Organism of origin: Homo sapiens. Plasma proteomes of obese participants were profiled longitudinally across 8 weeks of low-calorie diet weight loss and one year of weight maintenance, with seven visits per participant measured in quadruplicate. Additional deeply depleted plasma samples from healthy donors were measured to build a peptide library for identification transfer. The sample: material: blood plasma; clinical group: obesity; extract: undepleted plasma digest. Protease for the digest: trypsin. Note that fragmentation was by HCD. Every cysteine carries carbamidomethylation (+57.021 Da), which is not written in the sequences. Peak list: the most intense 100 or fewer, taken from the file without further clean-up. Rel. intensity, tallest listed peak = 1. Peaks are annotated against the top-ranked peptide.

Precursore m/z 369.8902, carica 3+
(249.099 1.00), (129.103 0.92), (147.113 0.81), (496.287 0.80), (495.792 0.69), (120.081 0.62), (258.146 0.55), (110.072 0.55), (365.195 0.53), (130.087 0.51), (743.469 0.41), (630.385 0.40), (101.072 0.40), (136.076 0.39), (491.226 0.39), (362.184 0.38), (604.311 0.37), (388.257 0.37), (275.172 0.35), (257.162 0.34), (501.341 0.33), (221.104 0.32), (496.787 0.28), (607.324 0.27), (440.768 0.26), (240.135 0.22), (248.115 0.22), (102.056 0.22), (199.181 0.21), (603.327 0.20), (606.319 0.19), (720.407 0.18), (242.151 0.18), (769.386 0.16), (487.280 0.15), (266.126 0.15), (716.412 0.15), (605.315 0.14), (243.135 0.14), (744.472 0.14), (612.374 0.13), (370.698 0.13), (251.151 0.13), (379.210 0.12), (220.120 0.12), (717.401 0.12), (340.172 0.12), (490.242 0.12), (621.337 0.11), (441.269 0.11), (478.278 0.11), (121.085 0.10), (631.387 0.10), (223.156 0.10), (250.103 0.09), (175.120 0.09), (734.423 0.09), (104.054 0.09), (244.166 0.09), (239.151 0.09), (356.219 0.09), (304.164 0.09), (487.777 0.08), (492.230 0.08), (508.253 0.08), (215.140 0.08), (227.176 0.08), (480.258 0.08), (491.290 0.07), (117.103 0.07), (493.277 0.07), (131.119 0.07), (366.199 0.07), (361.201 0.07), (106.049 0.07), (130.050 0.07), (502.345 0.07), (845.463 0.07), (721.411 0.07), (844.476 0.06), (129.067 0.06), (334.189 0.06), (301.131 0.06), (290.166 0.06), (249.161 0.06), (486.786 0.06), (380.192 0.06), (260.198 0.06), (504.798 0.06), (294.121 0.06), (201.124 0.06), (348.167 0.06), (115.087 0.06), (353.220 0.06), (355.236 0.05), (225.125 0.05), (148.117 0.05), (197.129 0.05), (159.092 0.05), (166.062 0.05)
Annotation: 147.113 -> y1; 275.172 -> y2; 388.257 -> y3; 501.341 -> y4; 630.385 -> y5; 743.469 -> y6; 440.768 -> y7++; 504.798 -> y8++; 365.195 -> b3; 478.278 -> b4; 607.324 -> b5; 304.164 -> b5++; 720.407 -> b6; 129.103 -> y1-H2O; 130.087 -> y1-NH3; 257.162 -> y2-H2O; 258.146 -> y2-NH3; 496.287 -> y8-NH3++; 348.167 -> b3-NH3; 355.236 -> internal LLQ; 356.219 -> internal IQ[+0.9840]L; 379.210 -> internal QHI; 380.192 -> internal HIQ[+0.9840]; 493.277 -> internal HIQ[+0.9840]L; 508.253 -> internal QHIQ[+0.9840]; 101.072 -> imm Q; 110.072 -> imm H; 148.117 -> y1 isotope; 366.199 -> b3 isotope; 441.269 -> y7++ isotope; 496.787 -> y8-NH3++ isotope; 502.345 -> y4 isotope; 631.387 -> y5 isotope; 721.411 -> b6 isotope; 744.472 -> y6 isotope
Top candidate: VQHIQ[+0.9840]LLQK (high)
Formula: C50H86N14O14
Theoretical neutral mass: 1106.6448 Da
Error: +3.6 ppm
Intensity explained: 49%
Cleavages seen: 8 of 8
Measured neutral mass: 1106.649 Da